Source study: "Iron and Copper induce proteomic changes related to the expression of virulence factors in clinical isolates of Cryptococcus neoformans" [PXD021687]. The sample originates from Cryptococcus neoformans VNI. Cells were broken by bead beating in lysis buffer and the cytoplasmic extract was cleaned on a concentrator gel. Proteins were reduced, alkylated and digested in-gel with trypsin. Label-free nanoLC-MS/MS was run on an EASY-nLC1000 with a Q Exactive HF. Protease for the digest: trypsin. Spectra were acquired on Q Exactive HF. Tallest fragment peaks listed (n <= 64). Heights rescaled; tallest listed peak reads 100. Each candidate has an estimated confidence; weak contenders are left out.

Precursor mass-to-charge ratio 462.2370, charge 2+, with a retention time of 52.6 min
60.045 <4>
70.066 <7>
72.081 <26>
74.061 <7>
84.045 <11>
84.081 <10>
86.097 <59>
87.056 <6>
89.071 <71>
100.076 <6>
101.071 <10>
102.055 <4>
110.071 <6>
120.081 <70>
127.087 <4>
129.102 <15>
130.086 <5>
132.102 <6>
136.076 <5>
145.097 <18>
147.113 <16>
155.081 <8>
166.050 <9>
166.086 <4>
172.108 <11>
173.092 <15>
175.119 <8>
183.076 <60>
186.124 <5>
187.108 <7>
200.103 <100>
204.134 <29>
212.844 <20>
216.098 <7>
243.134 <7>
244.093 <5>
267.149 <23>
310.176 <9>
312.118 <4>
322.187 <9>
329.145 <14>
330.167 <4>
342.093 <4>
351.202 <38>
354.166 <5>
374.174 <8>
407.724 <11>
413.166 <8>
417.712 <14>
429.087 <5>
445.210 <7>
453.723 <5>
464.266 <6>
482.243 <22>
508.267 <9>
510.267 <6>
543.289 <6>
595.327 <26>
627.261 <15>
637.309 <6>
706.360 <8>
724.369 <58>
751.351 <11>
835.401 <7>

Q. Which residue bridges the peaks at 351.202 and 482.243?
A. The separation is 131.041, consistent with methionine (M) at residue mass 131.040.

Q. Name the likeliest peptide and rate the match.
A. AQELMFGK, probability 0.99

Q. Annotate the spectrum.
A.
  147.113 y1
  204.134 y2
  351.202 y3
  482.243 y4
  595.327 y5
  724.369 y6
  200.103 b2
  329.145 b3
  129.102 y1-H2O
  130.086 y1-NH3
  186.124 y2-H2O
  187.108 y2-NH3
  706.360 y6-H2O
  835.401 y7-NH3
  417.712 y7-H2O++
  183.076 b2-NH3
  312.118 b3-NH3
  172.108 a2
  453.723 parent-NH3++
  243.134 int(EL)
  374.174 int(ELM)
  84.045 imm(E-H2O)
  84.081 imm(K-NH3)
  86.097 imm(L/I)
  101.071 imm(Q)
  102.055 imm(E)
  120.081 imm(F)